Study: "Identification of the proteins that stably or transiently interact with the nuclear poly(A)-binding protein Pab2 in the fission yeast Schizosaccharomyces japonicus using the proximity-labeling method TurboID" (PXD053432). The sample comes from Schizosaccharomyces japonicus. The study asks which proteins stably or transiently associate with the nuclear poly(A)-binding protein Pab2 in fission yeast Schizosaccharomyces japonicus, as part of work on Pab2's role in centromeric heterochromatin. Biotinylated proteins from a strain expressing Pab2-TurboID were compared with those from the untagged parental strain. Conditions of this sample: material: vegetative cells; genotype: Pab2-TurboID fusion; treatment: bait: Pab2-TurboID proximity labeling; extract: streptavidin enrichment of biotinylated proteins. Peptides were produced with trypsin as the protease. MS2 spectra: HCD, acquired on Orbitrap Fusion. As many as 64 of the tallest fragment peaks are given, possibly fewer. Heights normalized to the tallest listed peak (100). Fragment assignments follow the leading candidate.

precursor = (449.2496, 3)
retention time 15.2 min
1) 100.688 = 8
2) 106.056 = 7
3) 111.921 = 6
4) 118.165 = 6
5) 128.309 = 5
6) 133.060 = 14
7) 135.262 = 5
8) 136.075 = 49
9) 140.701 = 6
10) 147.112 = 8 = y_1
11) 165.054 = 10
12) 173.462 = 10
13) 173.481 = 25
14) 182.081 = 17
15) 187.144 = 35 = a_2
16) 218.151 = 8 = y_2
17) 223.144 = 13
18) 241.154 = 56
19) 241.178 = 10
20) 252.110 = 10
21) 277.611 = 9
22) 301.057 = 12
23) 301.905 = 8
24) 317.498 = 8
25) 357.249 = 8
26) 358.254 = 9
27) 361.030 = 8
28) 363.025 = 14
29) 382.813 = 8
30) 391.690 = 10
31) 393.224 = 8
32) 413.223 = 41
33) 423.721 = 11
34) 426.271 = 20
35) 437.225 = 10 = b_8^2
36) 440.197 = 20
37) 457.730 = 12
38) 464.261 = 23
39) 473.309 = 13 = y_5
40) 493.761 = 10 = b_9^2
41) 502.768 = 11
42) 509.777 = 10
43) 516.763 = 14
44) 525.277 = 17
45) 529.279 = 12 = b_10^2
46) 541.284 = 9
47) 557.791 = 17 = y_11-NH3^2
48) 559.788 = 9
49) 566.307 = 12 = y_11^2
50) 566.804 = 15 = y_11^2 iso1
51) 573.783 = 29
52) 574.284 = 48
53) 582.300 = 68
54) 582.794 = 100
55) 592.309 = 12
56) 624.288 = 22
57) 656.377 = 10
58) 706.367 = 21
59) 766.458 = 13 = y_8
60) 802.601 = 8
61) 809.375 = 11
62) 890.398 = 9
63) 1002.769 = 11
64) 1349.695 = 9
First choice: TLNHNHGVIAAAK 90%
PTMs: none
Calculated mass: 1344.7262 Da
Error: +0.5 ppm
Backbone bonds with an ion: 7 of 12
Order taken from the database: T1-L2, N3-N5, H6-V8
Likely interfering peptide: RQQPQGNAAAFR (3+), giving y_3 at 393.224, b_3 at 413.223, y_4 at 464.261, y_7 at 706.367